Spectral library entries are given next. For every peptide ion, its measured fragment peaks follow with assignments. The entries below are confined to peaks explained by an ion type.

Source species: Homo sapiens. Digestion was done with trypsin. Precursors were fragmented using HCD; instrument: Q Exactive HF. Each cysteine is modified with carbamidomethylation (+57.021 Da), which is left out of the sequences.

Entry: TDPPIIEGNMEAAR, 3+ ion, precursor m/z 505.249
102.0555 46 imm(E)
104.0534 42 imm(M)
158.0924 9 y1-17
175.1194 59 y1
189.0871 29 a2
217.0823 33 b2
246.1560 22 y2
300.1580 11 internal-IEG
308.1974 66 internal-PPI
314.1338 10 b3
317.1936 100 y3
411.1886 28 b4
421.2810 25 internal-PPII
428.2256 16 y4-18
446.2365 91 y4
524.2729 31 b5
550.3253 15 internal-PPIIE
577.2775 34 y5
637.3580 37 b6
649.3354 33 y12^2+
691.3182 19 y6
731.3083 19 y7-17
748.3384 58 y7
859.3796 17 y8-18
860.3604 19 y8-17
877.3841 38 y8
990.4653 19 y9
Est. probability: 99%

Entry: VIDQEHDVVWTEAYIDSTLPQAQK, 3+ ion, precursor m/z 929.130
101.0717 7 imm(Q)
102.0557 7 imm(E)
110.0715 11 imm(H)
129.1023 15 y1-18
130.0864 9 y1-17
136.0761 42 imm(Y)
147.1125 11 y1
159.0919 34 imm(W)
226.1192 7 internal-PQ
231.0971 11 internal-TE
235.1083 12 internal-AY
258.1458 6 y2-17
297.1558 8 internal-PQA
302.1350 8 internal-TEA
346.2087 16 y3
554.2927 6 y5-17
571.3186 100 y5
661.8199 7 b11^2+
662.3254 9 b11^2+ M+1
684.4003 15 y6
717.3431 13 b12-18^2+
726.3317 6 b12^2+
761.8701 10 b13^2+
785.4565 8 y7
837.3728 13 b7
872.4813 18 y8
936.4401 21 b8
987.5150 54 y9
1035.5100 39 b9
1100.5894 19 y10
1221.5858 18 b10
1263.6395 12 y11
1522.7043 15 b13
Est. probability: 99%

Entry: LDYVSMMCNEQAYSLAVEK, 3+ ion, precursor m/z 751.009
101.0715 2 imm(Q)
102.0556 5 imm(E)
104.0537 4 imm(M)
129.1026 7 y1-18
133.0433 2 imm(C(cam))
136.0760 100 imm(Y)
147.1130 4 y1
201.1238 6 a2
229.1187 8 b2
258.1461 3 y2-18
276.1561 5 y2
357.2180 2 y3-18
375.2270 4 y3
392.1825 9 b3
404.1234 2 internal-CNE
446.2640 5 y4
559.3453 2 y5
646.3759 10 y6
691.3094 2 b6-18
809.4435 11 y7
880.4795 9 y8
991.5067 2 y9-17
1008.5389 5 y9
1251.6337 2 y11
Est. probability: 99%

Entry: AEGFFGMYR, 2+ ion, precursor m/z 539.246
102.0553 39 imm(E)
104.0534 8 imm(M)
112.0872 6 imm(R-17)
120.0811 98 imm(F)
136.0759 49 imm(Y)
173.0923 100 a2
175.1197 39 y1
183.0762 7 b2-18
201.0879 63 b2
240.0962 9 b3-18
258.1084 30 b3
321.1564 10 y2-17
337.1606 6 y5^2+
338.1833 7 y2
509.2172 7 y4-17
526.2466 48 y4
673.3102 79 y5
820.3874 17 y6
877.4020 98 y7
1006.4485 7 y8
Est. probability: 99%

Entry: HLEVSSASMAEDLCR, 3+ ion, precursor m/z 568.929
102.0557 20 imm(E)
104.0534 84 imm(M)
110.0716 47 imm(H)
112.0872 13 imm(R-17)
158.0924 15 y1-17
175.1196 68 y1
223.1568 17 a2
251.1500 24 b2
335.1501 20 y2
380.1940 16 b3
448.2315 34 y3
479.2642 17 b4
563.2628 59 y4
635.3157 18 b6-18
692.3047 63 y5
706.3453 15 b7-18
724.3578 21 b7
763.3426 100 y6
793.3875 47 b8-18
811.4026 32 b8
894.3809 18 y7
981.4221 14 y8
Est. probability: 99%